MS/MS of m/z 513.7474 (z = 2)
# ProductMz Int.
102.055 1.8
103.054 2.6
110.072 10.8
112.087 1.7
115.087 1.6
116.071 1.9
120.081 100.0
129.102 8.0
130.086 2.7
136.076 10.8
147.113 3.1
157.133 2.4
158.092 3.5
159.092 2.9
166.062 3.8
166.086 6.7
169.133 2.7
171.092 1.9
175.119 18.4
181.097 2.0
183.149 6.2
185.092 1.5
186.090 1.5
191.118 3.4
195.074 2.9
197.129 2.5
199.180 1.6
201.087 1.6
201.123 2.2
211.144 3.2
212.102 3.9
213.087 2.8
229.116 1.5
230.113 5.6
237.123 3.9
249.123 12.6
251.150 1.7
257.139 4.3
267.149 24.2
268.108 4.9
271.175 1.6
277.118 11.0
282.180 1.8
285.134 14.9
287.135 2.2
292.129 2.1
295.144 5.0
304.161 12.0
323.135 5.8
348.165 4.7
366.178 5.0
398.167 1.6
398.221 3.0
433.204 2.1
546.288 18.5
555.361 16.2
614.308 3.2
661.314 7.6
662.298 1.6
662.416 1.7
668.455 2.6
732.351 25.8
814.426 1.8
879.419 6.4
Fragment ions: 175.119 (y1), 304.161 (y2), 433.204 (y3), 546.288 (y4), 661.314 (y5), 732.351 (y6), 879.419 (y7), 295.144 (b2), 366.178 (b3), 158.092 (y1-NH3), 287.135 (y2-NH3), 267.149 (a2), 201.123 (int(DL-CO)), 229.116 (int(DL)), 102.055 (E immonium), 112.087 (R-NH3 immonium), 120.081 (F immonium)
Top hit: FFADLEER
Match confidence: near certain
Elemental formula: C47H67N11O15; Calculated mass: 1025.4818 Da; Error: -1.5 ppm; Matched intensity: 54%; Cleavages seen: 7 of 7; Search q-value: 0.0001; Organism: Neurospora crassa; Precursor neutral mass: 1025.480 Da

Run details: Sample source (organism): Neurospora crassa. Conditions of this sample: strain: FGSC 2489; genotype: wild type; medium: Vogel's salts, pre-grown on 2% sucrose; treatment: glucomannodextrins; dose: 2 mM; time: 2 minute. Protease used: trypsin. For these measurements the instrument was Q Exactive.